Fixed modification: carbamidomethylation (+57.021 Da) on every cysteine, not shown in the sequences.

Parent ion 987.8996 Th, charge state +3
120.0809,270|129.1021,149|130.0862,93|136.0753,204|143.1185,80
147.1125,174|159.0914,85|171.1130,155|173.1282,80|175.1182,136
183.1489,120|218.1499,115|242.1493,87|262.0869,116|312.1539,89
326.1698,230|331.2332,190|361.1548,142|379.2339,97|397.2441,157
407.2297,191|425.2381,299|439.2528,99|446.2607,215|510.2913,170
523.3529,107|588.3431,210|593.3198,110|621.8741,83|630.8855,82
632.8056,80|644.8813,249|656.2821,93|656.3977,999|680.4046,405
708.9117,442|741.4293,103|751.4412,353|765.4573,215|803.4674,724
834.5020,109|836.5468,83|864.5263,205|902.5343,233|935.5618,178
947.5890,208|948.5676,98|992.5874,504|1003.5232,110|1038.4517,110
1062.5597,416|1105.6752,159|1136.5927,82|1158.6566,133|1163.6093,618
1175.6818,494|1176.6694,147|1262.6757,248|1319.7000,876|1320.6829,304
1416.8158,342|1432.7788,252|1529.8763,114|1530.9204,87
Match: (-17.03)-QISLPAKLINGGIAGLIGVTCVFPIDLAK (firm, 99%)
Mods: cyclisation to pyroglutamate on the N-terminus
Elemental formula: C137H229N33O37S
Theoretical neutral mass: 2960.6773 Da
Error: -0.1 ppm
Explained intensity: 75%
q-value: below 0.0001
Protein match: Mitochondrial glutamate carrier 1 (Slc25a22, Q9D6M3)
Residues: 5-33
Residues the ladder does not order: Q1-S3, P5-A6, K7-L8, N10-G12, P24-I25
Peak annotations:
120.0809  immonium F
129.1021  y1-H2O
130.0862  y1-NH3
143.1185  internal GI-CO
147.1125  y1
171.1130  internal GI
218.1499  y2
242.1493  internal GIA
262.0869  internal TC
312.1539  b3
326.1698  internal PID
331.2332  y3
361.1548  internal VTC
397.2441  a4
407.2297  b4-H2O
425.2381  b4
439.2528  internal PIDL
446.2607  y4
510.2913  internal PIDLA
588.3431  b12^2
593.3198  b6
644.8813  b13^2
656.3977  y6
680.4046  b14^2
708.9117  b15^2
765.4573  b16^2
803.4674  y7
834.5020  b8
902.5343  y8
947.5890  b9
1062.5597  y9
1158.6566  b12-NH3
1163.6093  y10
1175.6818  b12
1176.6694  y23-NH3^2
1262.6757  y11
1319.7000  y12
1416.8158  b15
1432.7788  y13
1529.8763  b16

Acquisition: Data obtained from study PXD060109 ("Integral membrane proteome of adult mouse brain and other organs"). Material from Mus musculus was analysed. The sample: genotype: wild type; material: forebrain; extract: integral membrane fraction (carbonate-extracted); time: adult. Digestion enzyme: trypsin.